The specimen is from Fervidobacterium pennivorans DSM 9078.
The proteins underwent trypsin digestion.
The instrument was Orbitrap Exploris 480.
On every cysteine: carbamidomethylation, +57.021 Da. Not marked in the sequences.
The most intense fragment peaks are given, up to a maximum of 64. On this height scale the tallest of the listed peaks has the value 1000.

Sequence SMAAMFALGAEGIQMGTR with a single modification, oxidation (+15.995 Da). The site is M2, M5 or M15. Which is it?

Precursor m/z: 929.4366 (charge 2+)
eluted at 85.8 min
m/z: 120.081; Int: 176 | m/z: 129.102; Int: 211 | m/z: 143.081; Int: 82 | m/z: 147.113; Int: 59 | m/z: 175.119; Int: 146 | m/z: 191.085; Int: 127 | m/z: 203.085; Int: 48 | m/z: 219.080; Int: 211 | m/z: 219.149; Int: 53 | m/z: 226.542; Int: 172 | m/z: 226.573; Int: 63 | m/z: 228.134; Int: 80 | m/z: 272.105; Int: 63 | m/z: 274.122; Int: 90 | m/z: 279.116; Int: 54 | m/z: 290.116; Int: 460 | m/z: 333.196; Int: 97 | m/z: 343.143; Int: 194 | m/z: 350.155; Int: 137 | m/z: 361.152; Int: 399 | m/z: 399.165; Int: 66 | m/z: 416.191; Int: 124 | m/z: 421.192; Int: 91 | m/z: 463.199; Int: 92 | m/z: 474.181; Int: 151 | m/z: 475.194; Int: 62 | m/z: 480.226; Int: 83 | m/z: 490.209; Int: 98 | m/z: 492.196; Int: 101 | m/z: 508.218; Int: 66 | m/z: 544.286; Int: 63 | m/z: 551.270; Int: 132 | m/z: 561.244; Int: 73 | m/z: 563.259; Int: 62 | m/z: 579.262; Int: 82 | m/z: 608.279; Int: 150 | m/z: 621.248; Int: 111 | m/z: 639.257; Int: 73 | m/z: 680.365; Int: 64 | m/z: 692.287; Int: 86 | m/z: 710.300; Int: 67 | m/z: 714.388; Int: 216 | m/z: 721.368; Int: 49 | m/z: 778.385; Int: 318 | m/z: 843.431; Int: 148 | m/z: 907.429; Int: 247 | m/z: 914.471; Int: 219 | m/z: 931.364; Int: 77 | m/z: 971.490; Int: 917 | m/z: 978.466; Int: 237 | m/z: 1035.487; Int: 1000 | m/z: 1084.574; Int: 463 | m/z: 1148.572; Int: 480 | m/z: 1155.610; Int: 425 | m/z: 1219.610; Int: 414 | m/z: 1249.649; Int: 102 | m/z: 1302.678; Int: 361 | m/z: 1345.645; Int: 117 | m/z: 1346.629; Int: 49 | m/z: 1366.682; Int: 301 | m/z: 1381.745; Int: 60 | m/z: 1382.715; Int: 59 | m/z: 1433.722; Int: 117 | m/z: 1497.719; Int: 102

The modified site is M15, giving SMAAMFALGAEGIQM[Oxidation]GTR. Take y10 at 1035.487, y11 at 1148.572 and y12 at 1219.610: this evidence fits M15 and not M5. Compatible with b3 at 290.116, y10 at 1035.487 and y11 at 1148.572: M15. Not compatible: M2.

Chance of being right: 99%
Assigned peaks:
120.081  immonium F
143.081  int(AA)
175.119  y1
191.085  a2
203.085  int(MA)
219.080  b2
272.105  b3-H2O
274.122  int(MAA)
279.116  int(MF)
290.116  b3
343.143  b4-H2O
350.155  int(AMF)
361.152  b4
421.192  int(AAMF)
463.199  y4-NH3
474.181  b5-H2O
480.226  y4
492.196  b5
544.286  y5-CH4SO
608.279  y5
621.248  b6-H2O
639.257  b6
692.287  b7-H2O
710.300  b7
714.388  y7-CH4SO
721.368  y6
778.385  y7
843.431  y8-CH4SO
907.429  y8
914.471  y9-CH4SO
971.490  y10-CH4SO
978.466  y9
1035.487  y10
1084.574  y11-CH4SO
1148.572  y11
1155.610  y12-CH4SO
1219.610  y12
1302.678  y13-CH4SO
1366.682  y13
1433.722  y14-CH4SO
1497.719  y14